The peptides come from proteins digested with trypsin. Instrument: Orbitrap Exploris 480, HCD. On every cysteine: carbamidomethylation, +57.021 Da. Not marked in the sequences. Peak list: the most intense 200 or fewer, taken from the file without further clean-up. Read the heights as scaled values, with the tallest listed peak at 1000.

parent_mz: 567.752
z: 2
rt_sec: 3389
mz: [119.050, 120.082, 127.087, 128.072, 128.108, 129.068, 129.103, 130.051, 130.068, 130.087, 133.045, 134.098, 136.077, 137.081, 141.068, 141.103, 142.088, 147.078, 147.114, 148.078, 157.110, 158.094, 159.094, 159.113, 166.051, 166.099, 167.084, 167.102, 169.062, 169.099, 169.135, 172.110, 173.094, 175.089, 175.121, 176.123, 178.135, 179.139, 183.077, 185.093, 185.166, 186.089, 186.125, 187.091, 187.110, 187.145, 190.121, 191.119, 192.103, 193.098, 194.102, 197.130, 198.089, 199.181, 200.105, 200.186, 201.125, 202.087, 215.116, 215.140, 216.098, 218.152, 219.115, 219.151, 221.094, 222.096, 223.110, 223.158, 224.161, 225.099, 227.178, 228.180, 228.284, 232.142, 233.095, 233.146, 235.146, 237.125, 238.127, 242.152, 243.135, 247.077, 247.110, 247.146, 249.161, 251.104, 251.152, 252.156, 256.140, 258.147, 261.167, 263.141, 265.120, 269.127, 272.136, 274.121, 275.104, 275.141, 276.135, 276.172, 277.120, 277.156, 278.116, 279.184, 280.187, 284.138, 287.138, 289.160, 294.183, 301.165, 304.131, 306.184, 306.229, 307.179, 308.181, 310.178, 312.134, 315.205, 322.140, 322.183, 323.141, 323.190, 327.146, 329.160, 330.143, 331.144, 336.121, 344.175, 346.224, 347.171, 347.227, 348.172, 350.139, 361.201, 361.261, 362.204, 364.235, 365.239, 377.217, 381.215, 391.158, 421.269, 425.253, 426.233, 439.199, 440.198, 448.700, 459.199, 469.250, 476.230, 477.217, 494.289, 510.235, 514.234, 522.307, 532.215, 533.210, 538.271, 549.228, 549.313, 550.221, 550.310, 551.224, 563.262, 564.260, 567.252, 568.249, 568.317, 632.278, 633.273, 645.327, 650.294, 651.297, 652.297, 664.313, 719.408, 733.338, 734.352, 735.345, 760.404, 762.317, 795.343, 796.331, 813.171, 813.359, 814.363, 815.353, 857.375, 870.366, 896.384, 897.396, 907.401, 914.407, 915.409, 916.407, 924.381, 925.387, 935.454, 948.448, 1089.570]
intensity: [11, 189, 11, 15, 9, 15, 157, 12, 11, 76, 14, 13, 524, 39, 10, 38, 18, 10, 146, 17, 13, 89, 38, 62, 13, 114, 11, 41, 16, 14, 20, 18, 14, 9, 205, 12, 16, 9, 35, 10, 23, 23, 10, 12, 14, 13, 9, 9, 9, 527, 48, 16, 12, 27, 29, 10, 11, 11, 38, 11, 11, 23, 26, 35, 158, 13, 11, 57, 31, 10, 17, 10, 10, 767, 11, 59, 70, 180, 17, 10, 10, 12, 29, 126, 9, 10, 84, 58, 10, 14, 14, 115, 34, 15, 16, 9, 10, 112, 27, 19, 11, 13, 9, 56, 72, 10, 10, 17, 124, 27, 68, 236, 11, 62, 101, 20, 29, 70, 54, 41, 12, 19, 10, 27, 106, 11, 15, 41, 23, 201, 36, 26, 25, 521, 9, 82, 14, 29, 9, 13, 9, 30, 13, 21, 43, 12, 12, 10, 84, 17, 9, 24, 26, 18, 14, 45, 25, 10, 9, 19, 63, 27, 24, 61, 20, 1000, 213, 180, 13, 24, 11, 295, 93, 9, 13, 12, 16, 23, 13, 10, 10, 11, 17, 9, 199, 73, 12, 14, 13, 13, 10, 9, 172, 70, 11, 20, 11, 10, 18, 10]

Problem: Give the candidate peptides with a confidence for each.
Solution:
  GYTYSSDWR | 0.99

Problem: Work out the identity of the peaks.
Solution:
193.098  a2
136.077  immonium Y
361.201  y2
650.294  y5
175.121  y1
813.359  y6
914.407  y7
221.094  b2
651.297  y5 iso1
158.094  y1-NH3
362.204  y2 iso1
814.363  y6 iso1
915.409  y7 iso1
304.131  b3-H2O
563.262  y4
322.140  b3
194.102  a2 iso1
344.175  y2-NH3
137.081  immonium Y iso1
159.094  immonium W
633.273  y5-NH3
796.331  y6-NH3
476.230  y3
157.110  y1-H2O
222.096  b2 iso1
632.278  y5-H2O
176.123  y1 iso1
323.141  b3 iso1
448.700  y7-H2O 2+
795.343  y6-H2O
916.407  y7 iso2
459.199  y3-NH3
652.297  y5 iso2